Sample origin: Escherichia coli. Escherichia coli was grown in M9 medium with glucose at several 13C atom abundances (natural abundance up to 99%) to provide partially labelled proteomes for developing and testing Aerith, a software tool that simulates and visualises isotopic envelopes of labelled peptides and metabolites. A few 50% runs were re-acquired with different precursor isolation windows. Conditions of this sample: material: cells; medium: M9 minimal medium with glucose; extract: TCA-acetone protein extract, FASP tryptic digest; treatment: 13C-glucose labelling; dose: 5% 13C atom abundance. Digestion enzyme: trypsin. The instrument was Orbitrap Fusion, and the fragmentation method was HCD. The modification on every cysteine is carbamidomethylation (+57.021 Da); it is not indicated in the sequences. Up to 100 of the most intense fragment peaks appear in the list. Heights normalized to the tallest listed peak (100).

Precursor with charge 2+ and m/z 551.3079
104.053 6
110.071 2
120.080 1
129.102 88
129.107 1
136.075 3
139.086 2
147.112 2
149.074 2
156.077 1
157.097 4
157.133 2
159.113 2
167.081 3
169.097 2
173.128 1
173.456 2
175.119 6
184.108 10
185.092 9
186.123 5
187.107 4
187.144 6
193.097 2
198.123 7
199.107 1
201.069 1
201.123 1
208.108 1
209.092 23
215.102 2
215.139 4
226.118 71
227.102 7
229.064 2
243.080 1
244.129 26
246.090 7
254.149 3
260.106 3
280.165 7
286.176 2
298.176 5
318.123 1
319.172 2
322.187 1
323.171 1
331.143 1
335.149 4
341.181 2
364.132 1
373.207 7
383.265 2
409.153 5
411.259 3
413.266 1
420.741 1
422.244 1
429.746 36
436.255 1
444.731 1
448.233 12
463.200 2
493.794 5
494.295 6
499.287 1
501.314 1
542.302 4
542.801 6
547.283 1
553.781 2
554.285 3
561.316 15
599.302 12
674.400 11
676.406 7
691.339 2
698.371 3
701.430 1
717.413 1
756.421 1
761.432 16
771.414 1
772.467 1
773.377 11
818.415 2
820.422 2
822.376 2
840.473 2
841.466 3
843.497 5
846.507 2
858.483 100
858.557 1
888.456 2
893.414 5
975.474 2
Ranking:
1. DKPSLIICR (99%)
Theoretical neutral mass: 1100.6012 Da
Mass error: +0.0 ppm
Bonds covered: 8 of 8
From protein: Transketolase 2 (tktB, P33570)
Residues: 235-243
Taxon: Escherichia coli
Observed mass: 1100.601 Da
Stretches of unproven order: none
Fragment ions: 175.12 = y1, 335.15 = y2, 448.23 = y3, 561.32 = y4, 674.40 = y5, 761.43 = y6, 858.48 = y7, 429.75 = y7 2+, 493.79 = y8 2+, 244.13 = b2, 341.18 = b3, 318.12 = y2-NH3, 840.47 = y7-H2O, 841.47 = y7-NH3, 420.74 = y7-H2O 2+, 226.12 = b2-H2O, 227.10 = b2-NH3, 323.17 = b3-H2O, 542.30 = parent-H2O 2+, 157.10 = internal PS-CO, 167.08 = internal PS-H2O, 173.13 = internal SL-CO, 185.09 = internal PS, 201.12 = internal SL, 280.17 = internal PSL-H2O, 298.18 = internal PSL, 411.26 = internal PSLI, 494.30 = y8 2+ M+1